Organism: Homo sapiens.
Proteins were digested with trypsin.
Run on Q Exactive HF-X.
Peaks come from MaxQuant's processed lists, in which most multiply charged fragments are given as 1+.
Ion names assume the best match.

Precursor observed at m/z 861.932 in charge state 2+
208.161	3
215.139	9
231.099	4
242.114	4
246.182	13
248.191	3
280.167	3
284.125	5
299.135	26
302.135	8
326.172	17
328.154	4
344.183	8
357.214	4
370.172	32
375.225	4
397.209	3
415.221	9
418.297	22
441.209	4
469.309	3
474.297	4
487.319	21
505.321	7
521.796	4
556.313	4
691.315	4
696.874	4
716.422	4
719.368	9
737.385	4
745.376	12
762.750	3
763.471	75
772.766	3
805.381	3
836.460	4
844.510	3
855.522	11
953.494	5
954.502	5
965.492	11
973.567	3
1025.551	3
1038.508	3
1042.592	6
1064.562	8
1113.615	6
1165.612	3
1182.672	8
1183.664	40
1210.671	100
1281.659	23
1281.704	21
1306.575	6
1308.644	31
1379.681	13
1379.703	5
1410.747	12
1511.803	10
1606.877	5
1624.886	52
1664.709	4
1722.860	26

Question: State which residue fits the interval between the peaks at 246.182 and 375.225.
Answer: Gap: 129.043 | Match: glutamate (E) | Residue mass: 129.043

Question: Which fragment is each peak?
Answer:
m/z 246.182: y2
m/z 375.225: y3
m/z 474.297: y4
m/z 716.422: y6
m/z 844.510: y7
m/z 973.567: y8
m/z 1308.644: y11
m/z 1379.681: y12
m/z 805.381: y14²⁺
m/z 215.139: b2
m/z 344.183: b3
m/z 415.221: b4
m/z 357.214: y3-H2O
m/z 1042.592: y9-H3PO4
m/z 521.796: y9-H3PO4²⁺
m/z 1113.615: y10-H3PO4
m/z 1210.671: y11-H3PO4
m/z 1281.704: y12-H3PO4
m/z 1410.747: y13-H3PO4
m/z 1511.803: y14-H3PO4
m/z 326.172: b3-H2O
m/z 397.209: b4-H2O
m/z 1038.508: b10-H3PO4
m/z 1379.703: b13-H3PO4
m/z 1722.860: precursor
m/z 284.125: internal-TEA-H2O
m/z 302.135: internal-TEA

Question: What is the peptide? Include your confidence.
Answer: ITEAPAS(+79.97)EKEIVEVK (confidence 99%)

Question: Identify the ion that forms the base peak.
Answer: The peak at m/z 1210.671 is assigned to y11-H3PO4, which represents the last 11 residues (PASEKEIVEVK), charge 1+ after loss of phosphoric acid.

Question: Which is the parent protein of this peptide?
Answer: High mobility group nucleosome-binding domain-containing protein 5 (HMGN5, P82970), residues 87 to 101.

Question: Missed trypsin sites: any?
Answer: The sequence shows 1: after K9.

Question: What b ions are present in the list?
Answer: b2, b3 and b4.